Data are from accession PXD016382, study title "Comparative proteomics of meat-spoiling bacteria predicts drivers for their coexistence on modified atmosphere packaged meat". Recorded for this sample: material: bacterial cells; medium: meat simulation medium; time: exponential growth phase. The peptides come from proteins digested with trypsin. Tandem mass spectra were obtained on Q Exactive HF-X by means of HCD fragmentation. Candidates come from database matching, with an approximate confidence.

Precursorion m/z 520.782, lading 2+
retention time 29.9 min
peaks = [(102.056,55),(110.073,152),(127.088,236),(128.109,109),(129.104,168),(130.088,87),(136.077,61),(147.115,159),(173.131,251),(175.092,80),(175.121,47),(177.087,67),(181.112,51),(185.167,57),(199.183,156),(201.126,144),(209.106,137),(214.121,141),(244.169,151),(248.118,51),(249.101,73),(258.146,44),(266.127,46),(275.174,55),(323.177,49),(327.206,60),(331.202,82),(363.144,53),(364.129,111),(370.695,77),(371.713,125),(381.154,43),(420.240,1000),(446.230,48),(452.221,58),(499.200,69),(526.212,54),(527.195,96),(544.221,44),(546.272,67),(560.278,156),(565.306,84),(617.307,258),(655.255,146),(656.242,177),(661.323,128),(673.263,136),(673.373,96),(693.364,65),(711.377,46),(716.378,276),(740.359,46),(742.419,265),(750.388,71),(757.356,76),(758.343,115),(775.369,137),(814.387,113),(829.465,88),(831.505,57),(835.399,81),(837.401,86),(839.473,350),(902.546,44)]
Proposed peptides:
#1 IIM[+15.9949]QYTGAK | 90%
Modified residues: oxidation on M3
Intensity explained: 13%
Bond coverage: 3 of 8
Observed mass: 1039.549 Da
Ions assigned: y1-H2O (129.104), y1 (147.115), a2 (199.183), y2-NH3 (201.126), y7 (814.387), y1-NH3 (130.088), imm Y (136.077), y3 (275.174), y3-NH3 (258.146)